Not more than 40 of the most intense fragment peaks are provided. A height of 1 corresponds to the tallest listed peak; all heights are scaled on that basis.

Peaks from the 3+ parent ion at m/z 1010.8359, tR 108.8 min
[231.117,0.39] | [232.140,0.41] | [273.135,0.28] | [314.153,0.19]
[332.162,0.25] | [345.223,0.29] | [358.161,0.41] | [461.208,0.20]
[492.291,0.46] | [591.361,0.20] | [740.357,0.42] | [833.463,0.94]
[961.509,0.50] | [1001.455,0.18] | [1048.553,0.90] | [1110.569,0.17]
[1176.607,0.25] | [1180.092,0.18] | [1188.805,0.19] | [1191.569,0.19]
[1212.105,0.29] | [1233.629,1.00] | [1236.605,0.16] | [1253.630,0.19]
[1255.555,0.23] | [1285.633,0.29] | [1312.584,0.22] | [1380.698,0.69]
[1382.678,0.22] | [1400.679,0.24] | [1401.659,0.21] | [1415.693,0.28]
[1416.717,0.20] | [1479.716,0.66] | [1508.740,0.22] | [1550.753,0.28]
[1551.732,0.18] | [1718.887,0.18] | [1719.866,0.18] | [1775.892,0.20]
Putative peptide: MVTEFGM(+15.99)SDKLGPLQFGQSQGGQVFLGR
Confidence in the match: 0.99
Modified residues: oxidation on M7 | Elemental formula: C133H208N36O41S2 | Monoisotopic mass: 3029.4739 Da | Explained intensity: 66% | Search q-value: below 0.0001 | Protein: ATP-dependent zinc metalloprotease FtsH (ftsH, A0ABN3ZFS3) | Taxon: Bacillus atrophaeus | Observed mass: 3029.486 Da
Annotation:
[231.117,0.39] <b_2> | [232.140,0.41] <y_2> | [273.135,0.28] <?> | [314.153,0.19] <b_3-H2O>
[332.162,0.25] <b_3> | [345.223,0.29] <y_3> | [358.161,0.41] <?> | [461.208,0.20] <b_4>
[492.291,0.46] <y_4> | [591.361,0.20] <y_5> | [740.357,0.42] <?> | [833.463,0.94] <y_8>
[961.509,0.50] <y_9> | [1001.455,0.18] <?> | [1048.553,0.90] <y_10> | [1110.569,0.17] <?>
[1176.607,0.25] <y_11> | [1180.092,0.18] <?> | [1188.805,0.19] <?> | [1191.569,0.19] <b_11-CH4SO>
[1212.105,0.29] <y_23++> | [1233.629,1.00] <y_12> | [1236.605,0.16] <?> | [1253.630,0.19] <?>
[1255.555,0.23] <b_11> | [1285.633,0.29] <y_24++> | [1312.584,0.22] <b_12> | [1380.698,0.69] <y_13>
[1382.678,0.22] <?> | [1400.679,0.24] <y_26++> | [1401.659,0.21] <?> | [1415.693,0.28] <?>
[1416.717,0.20] <?> | [1479.716,0.66] <?> | [1508.740,0.22] <y_14> | [1550.753,0.28] <?>
[1551.732,0.18] <?> | [1718.887,0.18] <y_16> | [1719.866,0.18] <?> | [1775.892,0.20] <y_17>

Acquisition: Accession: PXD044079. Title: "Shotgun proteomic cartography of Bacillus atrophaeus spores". The sample under study is from Bacillus atrophaeus ATCC 9372. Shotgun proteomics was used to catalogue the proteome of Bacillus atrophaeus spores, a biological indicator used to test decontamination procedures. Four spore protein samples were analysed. Experimental condition: strain: ATCC 9372; material: spores; extract: SDS-PAGE single band, trypsin digest. The peptides result from digestion with trypsin. Recorded on Q Exactive HF.